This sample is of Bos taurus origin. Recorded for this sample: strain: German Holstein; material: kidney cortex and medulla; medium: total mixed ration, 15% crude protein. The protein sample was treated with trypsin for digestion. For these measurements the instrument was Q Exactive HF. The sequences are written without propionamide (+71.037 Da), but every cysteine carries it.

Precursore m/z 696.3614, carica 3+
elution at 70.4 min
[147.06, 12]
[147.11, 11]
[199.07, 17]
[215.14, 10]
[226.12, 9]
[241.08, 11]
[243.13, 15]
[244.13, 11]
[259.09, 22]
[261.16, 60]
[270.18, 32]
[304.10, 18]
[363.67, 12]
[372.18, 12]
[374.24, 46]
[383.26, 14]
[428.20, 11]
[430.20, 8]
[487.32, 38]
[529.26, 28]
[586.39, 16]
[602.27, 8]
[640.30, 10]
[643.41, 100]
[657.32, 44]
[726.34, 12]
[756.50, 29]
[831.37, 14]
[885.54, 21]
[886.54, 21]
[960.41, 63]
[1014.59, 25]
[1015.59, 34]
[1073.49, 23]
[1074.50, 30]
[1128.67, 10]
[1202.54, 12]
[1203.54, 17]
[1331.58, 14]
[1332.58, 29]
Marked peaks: y1 +K = 147.11; y2 +N = 261.16; y3 +I = 374.24; y4 +I = 487.32; y5 +V = 586.39; y6 +G = 643.41; y7 +L = 756.50; y8 +E = 885.54; y9 +E = 1014.59; b4 = 430.20; b5 +V = 529.26; b6 +Q = 657.32; b7 +C = 831.37; b8 +E = 960.41; b9 +I = 1073.49; b10 +E = 1202.54; b11 +E = 1331.58; y2-NH3 = 244.13; b6-NH3 = 640.30; int EI-CO = 215.14; int EE-H2O = 241.08; int EI = 243.13; int EE = 259.09; int LGV = 270.18; int CE = 304.10; int EIE = 372.18; int LGVI = 383.26; y8 iso1 = 886.54; b9 iso1 = 1074.50; b10 iso1 = 1203.54
Best match: KGDEVQCEIEELGVIINK
Match probability: 99%
Alternatives: none
Modified residues: only the fixed ones | Formula: C89H151N23O32S | Error: +0.4 ppm | Matched intensity: 83% | Precursor neutral mass: 2086.062 Da | Residues the ladder does not order: K1-E4